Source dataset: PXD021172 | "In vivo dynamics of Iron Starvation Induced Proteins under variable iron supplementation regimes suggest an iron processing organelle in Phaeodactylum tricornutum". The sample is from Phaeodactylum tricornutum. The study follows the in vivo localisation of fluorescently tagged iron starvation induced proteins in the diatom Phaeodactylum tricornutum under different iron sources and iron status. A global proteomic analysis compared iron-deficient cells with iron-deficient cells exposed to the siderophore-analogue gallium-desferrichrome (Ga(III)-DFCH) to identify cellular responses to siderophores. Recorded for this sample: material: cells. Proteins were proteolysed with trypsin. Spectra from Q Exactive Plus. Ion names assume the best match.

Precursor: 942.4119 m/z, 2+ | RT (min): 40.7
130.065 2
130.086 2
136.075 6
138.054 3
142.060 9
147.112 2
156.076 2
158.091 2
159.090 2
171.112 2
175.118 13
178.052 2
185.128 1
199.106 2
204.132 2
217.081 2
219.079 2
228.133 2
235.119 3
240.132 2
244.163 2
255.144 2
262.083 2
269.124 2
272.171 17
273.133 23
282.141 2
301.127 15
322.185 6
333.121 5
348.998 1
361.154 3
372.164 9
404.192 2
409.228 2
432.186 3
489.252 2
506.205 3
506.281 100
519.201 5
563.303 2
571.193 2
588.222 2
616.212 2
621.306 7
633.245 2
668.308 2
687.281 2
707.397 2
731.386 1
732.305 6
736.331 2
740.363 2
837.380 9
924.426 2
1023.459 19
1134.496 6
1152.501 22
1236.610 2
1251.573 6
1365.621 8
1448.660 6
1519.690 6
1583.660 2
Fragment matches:
158.091 → y1-NH3
159.090 → immonium W
175.118 → y1
217.081 → int. TD
219.079 → int. AM[+15.9949]
235.119 → int. PH
255.144 → y2-NH3
262.083 → int. M[+15.9949]N
272.171 → y2
273.133 → a2
301.127 → b2
333.121 → int. AM[+15.9949]N
361.154 → int. M[+15.9949]NV
372.164 → b3
409.228 → y3
432.186 → int. AM[+15.9949]NV
489.252 → y4-NH3
506.281 → y4
519.201 → b4
616.212 → b5-NH3
621.306 → y5
633.245 → b5
668.308 → b6-CH4SO
732.305 → b6
736.331 → y6
837.380 → y7
1023.459 → y8
1134.496 → y9-H2O
1152.501 → y9
1251.573 → y10
1365.621 → y11
1519.690 → y13-CH4SO
Call: [+57.0215]-GWAM[+15.9949]NVEWTDDPHPR
Probability: 0.75
Competing matches: anything else 0.25
Precursor neutral mass: 1882.809 Da